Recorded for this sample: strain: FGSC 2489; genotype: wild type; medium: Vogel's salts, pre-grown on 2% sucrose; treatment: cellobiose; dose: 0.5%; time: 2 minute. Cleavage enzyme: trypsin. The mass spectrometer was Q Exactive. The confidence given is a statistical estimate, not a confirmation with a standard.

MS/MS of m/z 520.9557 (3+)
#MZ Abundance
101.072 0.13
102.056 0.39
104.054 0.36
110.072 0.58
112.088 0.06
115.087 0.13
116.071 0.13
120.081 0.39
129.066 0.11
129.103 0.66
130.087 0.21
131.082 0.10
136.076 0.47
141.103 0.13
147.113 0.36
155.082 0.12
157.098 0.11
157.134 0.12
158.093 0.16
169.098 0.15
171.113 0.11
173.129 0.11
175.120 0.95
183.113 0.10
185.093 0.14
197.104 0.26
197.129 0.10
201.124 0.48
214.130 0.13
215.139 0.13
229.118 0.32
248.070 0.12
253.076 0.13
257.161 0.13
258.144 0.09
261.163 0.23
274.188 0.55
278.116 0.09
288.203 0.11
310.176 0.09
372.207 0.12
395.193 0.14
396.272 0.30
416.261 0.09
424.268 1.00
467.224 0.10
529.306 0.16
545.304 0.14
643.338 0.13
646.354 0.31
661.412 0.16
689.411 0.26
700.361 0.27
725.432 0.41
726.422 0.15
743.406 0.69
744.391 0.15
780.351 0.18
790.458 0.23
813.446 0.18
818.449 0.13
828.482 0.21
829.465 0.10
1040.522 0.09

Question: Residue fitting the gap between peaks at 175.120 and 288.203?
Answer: Measured gap 113.083 versus residue mass 113.084: a match to leucine or isoleucine (L/I).

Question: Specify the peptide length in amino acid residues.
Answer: Residue count: 14.

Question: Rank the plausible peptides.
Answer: RGPLPPAEPTEQIR
Confidence: 0.99

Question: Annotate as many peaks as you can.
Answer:
ion	m/z
y1	175.12
y2	288.20
y3	416.26
y4	545.30
y5	646.35
y6	743.41
y6^2	372.21
b2	214.13
b4	424.27
b5^2	261.16
b7	689.41
b8	818.45
y1-NH3	158.09
b2-NH3	197.10
a4	396.27
a7	661.41
a8	790.46
int. PPAE	395.19
imm Q	101.07
imm E	102.06
imm R-NH3	112.09

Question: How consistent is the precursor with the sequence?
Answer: The calculated m/z equals 520.9546; accordingly, the error equals +2.1 ppm.

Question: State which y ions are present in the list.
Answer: y1, y2, y3, y4, y5 and y6.

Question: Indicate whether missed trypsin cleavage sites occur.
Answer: Yes, 1: after R1.

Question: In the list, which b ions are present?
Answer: b2, b4, b5, b7 and b8.